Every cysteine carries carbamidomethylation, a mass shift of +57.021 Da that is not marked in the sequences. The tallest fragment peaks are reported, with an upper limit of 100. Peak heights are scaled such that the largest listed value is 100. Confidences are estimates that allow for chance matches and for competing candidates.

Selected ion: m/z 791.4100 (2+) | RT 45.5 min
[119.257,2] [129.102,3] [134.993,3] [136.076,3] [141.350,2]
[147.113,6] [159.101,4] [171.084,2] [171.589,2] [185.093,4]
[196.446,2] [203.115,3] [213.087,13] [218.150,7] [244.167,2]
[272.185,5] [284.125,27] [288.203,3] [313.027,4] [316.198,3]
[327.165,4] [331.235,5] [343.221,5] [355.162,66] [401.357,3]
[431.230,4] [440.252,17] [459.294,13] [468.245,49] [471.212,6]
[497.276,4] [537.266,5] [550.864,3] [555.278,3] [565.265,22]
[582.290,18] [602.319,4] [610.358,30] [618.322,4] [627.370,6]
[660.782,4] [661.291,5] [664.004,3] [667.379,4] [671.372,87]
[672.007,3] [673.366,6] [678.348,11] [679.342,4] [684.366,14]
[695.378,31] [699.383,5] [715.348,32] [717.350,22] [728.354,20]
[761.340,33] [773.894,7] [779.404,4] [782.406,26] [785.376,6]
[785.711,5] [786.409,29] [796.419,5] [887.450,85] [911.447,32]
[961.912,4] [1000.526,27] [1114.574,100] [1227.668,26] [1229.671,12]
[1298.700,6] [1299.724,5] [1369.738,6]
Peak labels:
147.113,y1 +K
218.150,y2 +A
331.235,y3 +L
459.294,y5 +GA
671.372,y7 +PD
786.409,y8 +D
887.450,y9 +T
1000.526,y10 +L
1114.574,y11 +N
1227.668,y12 +I
1298.700,y13 +A
1369.738,y14 +A
213.087,b2 +PD
284.125,b3 +A
355.162,b4 +A
468.245,b5 +I
582.290,b6 +N
695.378,b7 +L
796.419,b8 +T
911.447,b9 +D
129.102,y1-18
565.265,b6-17
678.348,b7-17
779.404,b8-17
185.093,a2
327.165,a4
440.252,a5
667.379,a7
782.406,parent-18^2+
Assignment: PDAAINLTDPDGALAK
ID confidence: confident
Alternatives: n/a
Formula: C68H112N18O25
Monoisotopic mass: 1580.8046 Da
Precursor mass error: +0.5 ppm
Protein: Dynactin subunit 2 (DCTN2, Q13561)
Order not shown by the fragments: P1-D2, P10-D11, G12-A13

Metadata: The sample is from Homo sapiens. Fragmentation: HCD.